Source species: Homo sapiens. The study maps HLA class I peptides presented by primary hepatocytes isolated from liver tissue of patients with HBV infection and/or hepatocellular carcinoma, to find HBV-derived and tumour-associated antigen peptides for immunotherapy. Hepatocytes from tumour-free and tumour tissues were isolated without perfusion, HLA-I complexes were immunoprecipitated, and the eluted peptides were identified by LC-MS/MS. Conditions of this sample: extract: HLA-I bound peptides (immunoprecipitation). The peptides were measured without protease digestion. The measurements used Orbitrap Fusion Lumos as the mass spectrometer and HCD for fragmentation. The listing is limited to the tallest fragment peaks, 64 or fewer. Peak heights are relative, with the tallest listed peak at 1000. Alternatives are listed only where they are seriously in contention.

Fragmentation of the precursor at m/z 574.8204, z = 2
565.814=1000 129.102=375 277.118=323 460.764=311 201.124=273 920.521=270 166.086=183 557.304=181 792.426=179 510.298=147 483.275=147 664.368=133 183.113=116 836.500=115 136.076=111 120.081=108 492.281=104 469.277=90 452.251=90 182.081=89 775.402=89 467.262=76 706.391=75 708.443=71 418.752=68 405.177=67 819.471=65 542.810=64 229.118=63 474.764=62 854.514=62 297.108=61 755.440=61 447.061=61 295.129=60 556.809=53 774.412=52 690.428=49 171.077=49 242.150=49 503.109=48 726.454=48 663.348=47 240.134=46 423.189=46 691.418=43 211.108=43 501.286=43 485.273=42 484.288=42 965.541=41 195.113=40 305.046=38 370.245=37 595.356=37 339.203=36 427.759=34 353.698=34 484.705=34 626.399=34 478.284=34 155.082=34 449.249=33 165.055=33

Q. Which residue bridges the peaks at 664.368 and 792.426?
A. Measured gap 128.058 versus residue mass 128.059: a match to glutamine (Q).

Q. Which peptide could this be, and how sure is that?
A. EVKQKLQEF 99%

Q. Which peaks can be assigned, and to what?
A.
- 120.081: Imm-F
- 166.086: y1
- 201.124: a2
- 211.108: b2-18
- 229.118: b2
- 242.150: LQ internal
- 277.118: y2-18
- 295.129: y2
- 339.203: b3-18
- 370.245: QKL internal
- 405.177: y3-18
- 418.752: b7-18^2
- 423.189: y3
- 427.759: b7^2
- 452.251: y7-17^2
- 460.764: y7^2
- 467.262: b4-18
- 483.275: b8-18^2
- 485.273: b4
- 492.281: b8^2
- 510.298: y8^2
- 565.814: precursor-18^2
- 595.356: b5-18
- 664.368: y5
- 708.443: b6-18
- 726.454: b6
- 774.412: y6-18
- 775.402: y6-17
- 792.426: y6
- 836.500: b7-18
- 854.514: b7
- 920.521: y7
- 965.541: b8-18

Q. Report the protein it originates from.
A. Histone deacetylase 9 (HDAC9, Q9UKV0), residues 142 to 150.

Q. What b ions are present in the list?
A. b2, b4, b6, b7 and b8.